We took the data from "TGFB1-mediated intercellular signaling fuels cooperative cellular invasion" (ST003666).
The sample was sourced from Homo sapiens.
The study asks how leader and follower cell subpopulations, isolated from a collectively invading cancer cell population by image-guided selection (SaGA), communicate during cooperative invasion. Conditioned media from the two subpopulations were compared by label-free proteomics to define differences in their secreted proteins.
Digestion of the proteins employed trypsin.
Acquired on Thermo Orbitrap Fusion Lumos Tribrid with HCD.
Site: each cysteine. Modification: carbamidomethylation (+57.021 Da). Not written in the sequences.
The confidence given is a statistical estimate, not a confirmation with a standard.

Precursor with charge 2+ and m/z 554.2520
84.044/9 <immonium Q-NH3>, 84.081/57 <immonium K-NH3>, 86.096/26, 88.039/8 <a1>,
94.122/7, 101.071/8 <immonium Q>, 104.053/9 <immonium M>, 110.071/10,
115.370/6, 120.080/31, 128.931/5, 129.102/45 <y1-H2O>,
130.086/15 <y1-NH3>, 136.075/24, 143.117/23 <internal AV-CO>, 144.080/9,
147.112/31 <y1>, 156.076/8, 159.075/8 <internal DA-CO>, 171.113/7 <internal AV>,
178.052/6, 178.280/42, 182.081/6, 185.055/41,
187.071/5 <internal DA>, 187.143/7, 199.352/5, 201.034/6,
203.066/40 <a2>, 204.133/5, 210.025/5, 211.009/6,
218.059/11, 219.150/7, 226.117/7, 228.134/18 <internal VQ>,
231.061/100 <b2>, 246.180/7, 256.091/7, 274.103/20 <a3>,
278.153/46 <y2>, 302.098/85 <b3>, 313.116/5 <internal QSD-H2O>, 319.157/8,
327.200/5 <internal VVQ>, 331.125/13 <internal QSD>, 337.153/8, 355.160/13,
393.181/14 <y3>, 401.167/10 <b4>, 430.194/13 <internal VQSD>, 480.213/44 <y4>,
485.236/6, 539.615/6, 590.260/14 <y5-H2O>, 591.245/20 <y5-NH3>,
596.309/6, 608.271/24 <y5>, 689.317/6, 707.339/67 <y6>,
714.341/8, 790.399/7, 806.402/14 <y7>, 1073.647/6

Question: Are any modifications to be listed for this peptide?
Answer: No, none.

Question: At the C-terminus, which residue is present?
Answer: It is lysine (K).

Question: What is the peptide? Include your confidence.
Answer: DDAVVQSDMK - 99%

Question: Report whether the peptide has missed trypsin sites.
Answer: It has none.

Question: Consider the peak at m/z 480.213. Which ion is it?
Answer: The peak at m/z 480.213 is y4: the last 4 residues (SDMK), charge 1+.

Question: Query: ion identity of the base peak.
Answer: m/z 231.061 = b2; the first 2 residues (DD), charge 1+.

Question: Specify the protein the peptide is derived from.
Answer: Heat shock cognate 71 kDa protein (HSPA8, P11142), residues 79 to 88.